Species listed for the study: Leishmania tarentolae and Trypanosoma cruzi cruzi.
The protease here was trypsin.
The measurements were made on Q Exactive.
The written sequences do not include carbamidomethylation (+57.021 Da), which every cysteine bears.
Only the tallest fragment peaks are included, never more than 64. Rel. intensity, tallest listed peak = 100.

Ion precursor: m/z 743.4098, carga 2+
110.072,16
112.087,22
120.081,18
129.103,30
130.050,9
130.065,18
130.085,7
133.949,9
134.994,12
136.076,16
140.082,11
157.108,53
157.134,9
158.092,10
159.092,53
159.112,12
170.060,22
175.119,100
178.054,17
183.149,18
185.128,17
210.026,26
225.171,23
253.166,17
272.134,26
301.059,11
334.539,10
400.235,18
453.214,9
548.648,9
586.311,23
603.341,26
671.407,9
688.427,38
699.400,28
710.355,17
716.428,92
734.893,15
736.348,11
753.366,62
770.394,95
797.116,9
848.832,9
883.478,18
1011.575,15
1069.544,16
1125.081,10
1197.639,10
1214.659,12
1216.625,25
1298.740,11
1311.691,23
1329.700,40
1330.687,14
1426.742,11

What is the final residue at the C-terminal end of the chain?
Arginine [R].

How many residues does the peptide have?
A total of 11 residues.

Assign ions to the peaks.
175.119 is y1; 770.394 is y6; 883.478 is y7; 1069.544 is y8; 1216.625 is y9; 1329.700 is y10; 603.341 is b4; 716.428 is b5; 1011.575 is b8; 1197.639 is b9; 1311.691 is b10; 157.108 is y1-H2O; 158.092 is y1-NH3; 272.134 is y2-NH3; 753.366 is y6-NH3; 253.166 is b2-NH3; 400.235 is b3-NH3; 586.311 is b4-NH3; 699.400 is b5-NH3; 688.427 is a5; 734.893 is p-NH3++; 112.087 is immonium R-NH3; 120.081 is immonium F; 159.092 is immonium W

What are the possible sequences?
RIFWIPPTWNR
Estimated confidence: confident

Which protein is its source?
Uncharacterized protein (LtaPh_0302100, A0A640K950, Leishmania tarentolae), residues 458 to 468; the same sequence is also encoded elsewhere (other genes: 3).